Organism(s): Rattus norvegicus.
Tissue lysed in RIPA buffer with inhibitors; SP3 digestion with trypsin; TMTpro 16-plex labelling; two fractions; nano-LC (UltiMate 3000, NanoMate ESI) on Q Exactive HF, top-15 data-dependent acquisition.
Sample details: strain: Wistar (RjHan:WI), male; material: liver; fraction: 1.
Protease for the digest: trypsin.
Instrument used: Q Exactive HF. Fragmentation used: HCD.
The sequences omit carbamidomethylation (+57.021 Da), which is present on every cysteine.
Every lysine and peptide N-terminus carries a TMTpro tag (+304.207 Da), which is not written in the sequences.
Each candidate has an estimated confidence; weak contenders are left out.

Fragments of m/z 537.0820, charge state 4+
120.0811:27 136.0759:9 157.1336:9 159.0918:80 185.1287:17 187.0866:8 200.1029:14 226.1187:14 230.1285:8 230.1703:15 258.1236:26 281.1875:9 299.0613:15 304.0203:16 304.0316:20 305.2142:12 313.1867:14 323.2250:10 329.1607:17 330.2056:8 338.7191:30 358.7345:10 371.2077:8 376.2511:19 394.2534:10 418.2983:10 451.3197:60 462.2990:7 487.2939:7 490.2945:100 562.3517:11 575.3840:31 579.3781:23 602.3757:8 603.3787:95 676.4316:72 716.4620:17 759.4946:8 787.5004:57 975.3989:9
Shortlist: {"ANIIAWALAQIPQK": "confident, 99%"}
Molecular formula: C88[13C]14H167N21[15N]4O24
Monoisotopic mass: 2144.2967 Da
Share of listed intensity explained: 79%
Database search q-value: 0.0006
Neutral mass: 2144.299 Da
Residues whose order the peaks leave open: W6-I11
Fragment matches:
ion	m/z
y1	451.32
y2	579.38
y3	676.43
y3++	338.72
b1	376.25
b2	490.29
b3	603.38
b4	716.46
b5	787.50
y2-NH3	562.35
y3-NH3++	330.21
a2	462.30
a3	575.38
internal IA-CO	157.13
internal IA	185.13
internal AQ	200.10
internal PQ	226.12
internal AW-CO	230.13
internal AW	258.12
internal LAQ	313.19
internal AWA	329.16
internal IAW	371.21
Imm-W	159.09
tag ion	305.21